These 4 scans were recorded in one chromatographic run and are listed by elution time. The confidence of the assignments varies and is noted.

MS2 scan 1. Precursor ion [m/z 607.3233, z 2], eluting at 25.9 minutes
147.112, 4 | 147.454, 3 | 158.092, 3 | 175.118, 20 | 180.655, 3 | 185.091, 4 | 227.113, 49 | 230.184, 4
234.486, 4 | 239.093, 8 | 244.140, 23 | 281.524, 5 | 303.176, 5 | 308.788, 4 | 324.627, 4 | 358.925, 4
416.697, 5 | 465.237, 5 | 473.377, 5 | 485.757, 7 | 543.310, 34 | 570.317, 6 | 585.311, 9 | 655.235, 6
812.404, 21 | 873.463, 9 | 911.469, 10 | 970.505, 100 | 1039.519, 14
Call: SRPTQNQVQR
Reliability: 0.99
Calculated mass: 1212.6323 Da
Matched intensity: 69%
Peak assignments:
mz,ion
970.505,y8
227.113,b2-17
244.140,b2
812.404,b7
175.118,y1
1039.519,b9
911.469,b8
873.463,y7
485.757,y8^2
303.176,y2
158.092,y1-17

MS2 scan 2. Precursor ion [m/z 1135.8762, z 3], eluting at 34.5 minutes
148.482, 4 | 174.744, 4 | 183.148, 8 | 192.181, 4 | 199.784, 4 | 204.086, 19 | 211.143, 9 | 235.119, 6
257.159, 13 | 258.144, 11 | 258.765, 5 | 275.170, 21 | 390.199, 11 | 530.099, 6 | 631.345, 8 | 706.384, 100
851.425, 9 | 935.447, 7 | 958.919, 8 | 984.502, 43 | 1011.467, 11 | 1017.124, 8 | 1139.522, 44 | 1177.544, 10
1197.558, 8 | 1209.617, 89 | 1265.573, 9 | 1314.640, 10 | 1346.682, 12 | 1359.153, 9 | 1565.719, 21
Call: LPFGGSMSPHQPQQHQYHHPQPQQQIDQK via the M+2 peak
Reliability: 0.55
Other candidates: LPFGGSMSPHQPQQHQ(deam)YHHPQPQQQIDQK via the M+1 peak, 0.10; LPFGGSMSPHQPQQ(deam)HQYHHPQPQQQIDQK via the M+1 peak, 0.10; LPFGGSMSPHQPQ(deam)QHQYHHPQPQQQIDQK via the M+1 peak, 0.10
Either deamidation, or the instrument picked a heavier isotope.
Peak assignments (first sequence):
mz,ion
1209.617,y10
1139.522,b11
984.502,y8
275.170,y2
257.159,y2-18
1346.682,y11
1011.467,b10
390.199,y3
258.144,y2-17
211.143,b2
631.345,y5
183.148,a2
235.119,PH internal

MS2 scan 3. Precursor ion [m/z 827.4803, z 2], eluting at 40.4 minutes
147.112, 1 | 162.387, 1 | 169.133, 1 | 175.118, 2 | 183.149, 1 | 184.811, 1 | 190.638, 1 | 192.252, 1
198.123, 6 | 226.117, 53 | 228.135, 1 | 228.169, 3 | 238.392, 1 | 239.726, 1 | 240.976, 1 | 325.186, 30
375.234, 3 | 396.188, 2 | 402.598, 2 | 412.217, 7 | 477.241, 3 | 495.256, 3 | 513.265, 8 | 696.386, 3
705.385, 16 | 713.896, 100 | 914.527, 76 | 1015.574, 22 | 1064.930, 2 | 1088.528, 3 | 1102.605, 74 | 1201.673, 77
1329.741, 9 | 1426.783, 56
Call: KVPQVSTPTLVE(me)VSR
Reliability: 0.45
Other candidates: KVPQVSTPTLVEVSR(me), 0.30
These differ only in where the modification sits.
Peak assignments (first sequence):
mz,ion
713.896,y13^2
1201.673,y11
914.527,y8
1102.605,y10
1426.783,y13
226.117,PQ internal
325.186,VPQ internal
1015.574,y9
705.385,y13-17^2
1329.741,y12
513.265,PQVST internal
412.217,PQVS internal
198.123,PQ-28 internal
228.169,b2
175.118,y1
228.135,QV internal

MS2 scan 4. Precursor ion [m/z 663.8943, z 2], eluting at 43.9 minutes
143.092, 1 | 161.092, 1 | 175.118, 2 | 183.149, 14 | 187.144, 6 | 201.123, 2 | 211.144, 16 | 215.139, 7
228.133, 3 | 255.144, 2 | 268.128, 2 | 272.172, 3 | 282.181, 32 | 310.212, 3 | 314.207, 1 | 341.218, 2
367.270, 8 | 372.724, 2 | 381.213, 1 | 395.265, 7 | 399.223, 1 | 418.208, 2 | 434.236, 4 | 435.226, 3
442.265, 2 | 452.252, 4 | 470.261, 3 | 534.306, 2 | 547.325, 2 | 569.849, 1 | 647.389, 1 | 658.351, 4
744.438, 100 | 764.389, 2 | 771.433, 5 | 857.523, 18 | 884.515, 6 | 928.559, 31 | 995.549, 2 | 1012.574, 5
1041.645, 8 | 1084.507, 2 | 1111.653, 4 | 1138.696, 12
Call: STPLAIPLVYPR
Reliability: 0.99
Calculated mass: 1325.7707 Da
Matched intensity: 80%
Peak assignments:
mz,ion
744.438,y6
282.181,PLA internal
928.559,y8
857.523,y7
211.144,PL internal
183.149,PL-28 internal
1138.696,y10
1041.645,y9
395.265,PLAI internal
452.252,b5-18
272.172,y2
470.261,b5
310.212,PLV internal
255.144,y2-17
418.208,y3-17
175.118,y1
268.128,b3-18
534.306,y4
442.265,a5
372.724,y6^2
161.092,a2
569.849,y10^2
381.213,b4-18
399.223,b4
647.389,y5

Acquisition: Material from Arabidopsis thaliana was analysed. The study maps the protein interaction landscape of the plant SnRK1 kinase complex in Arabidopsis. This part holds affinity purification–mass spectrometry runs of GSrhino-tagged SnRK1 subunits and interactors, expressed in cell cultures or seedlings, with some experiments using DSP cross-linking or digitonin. The proteins were cleaved with trypsin.